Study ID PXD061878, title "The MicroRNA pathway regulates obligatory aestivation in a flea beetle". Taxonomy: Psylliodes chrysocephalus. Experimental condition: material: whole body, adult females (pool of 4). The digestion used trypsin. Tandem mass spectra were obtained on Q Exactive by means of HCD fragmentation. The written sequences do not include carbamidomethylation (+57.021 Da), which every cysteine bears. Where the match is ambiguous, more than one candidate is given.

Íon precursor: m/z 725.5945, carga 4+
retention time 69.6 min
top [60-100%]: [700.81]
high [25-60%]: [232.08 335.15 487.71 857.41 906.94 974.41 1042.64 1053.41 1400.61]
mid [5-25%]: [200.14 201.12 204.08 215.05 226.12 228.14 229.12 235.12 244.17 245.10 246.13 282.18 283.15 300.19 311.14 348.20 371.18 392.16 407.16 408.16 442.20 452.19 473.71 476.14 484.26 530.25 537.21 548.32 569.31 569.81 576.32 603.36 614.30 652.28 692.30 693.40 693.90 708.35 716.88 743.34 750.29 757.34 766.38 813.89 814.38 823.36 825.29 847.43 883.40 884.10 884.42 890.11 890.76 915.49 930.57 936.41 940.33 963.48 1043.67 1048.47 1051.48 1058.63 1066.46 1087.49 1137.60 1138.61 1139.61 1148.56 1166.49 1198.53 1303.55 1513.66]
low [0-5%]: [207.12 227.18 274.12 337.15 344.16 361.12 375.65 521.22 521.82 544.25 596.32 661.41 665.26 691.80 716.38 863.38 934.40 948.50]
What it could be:
1) ACEDKPLCIVSILPHILDCQSDCR: 0.99
Molecular formula: C120H199N35O40S4
Precursor mass error: -0.3 ppm
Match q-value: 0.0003
Protein match: Protein disulfide-isomerase A6 homolog (PSYICH_LOCUS4479, A0A9P0CPK9)
Location: 279-302
Taxon: Psylliodes chrysocephalus
Order not fixed by the main ion series: A1-C2, P6-L7, S21-D22, C23-R24
Ions assigned:
  700.81 y11^2
  857.41 y14^2
  335.15 y2
  1400.61 y11
  1053.41 y8
  906.94 y15^2
  974.41 b8
  487.71 b8^2
  232.08 b2
  1166.49 y9
  235.12 int(PH)
  652.28 y10^2
  1087.49 b9
  757.34 y12^2
  814.38 b7
  282.18 int(IVS-18)
  825.29 y6
  940.33 y7
  890.11 y22^3
  201.12 int(SI)
  204.08 a2
  963.48 y16^2
  1148.56 y19^2
  813.89 y13^2
  371.18 int(PLC)
  537.21 y4
  348.20 int(LPH)
  300.19 int(IVS)
  576.32 int(PHILD)
  1303.55 y10
  692.30 y11-17^2
  476.14 b4
  229.12 int(LD)
  484.26 int(PLCI)
  246.13 int(LC-28)
  227.18 int(IL)
  274.12 int(LC)
  691.80 y11-18^2
  544.25 b9^2
  361.12 b3
  207.12 int(PH-28)
  665.26 y5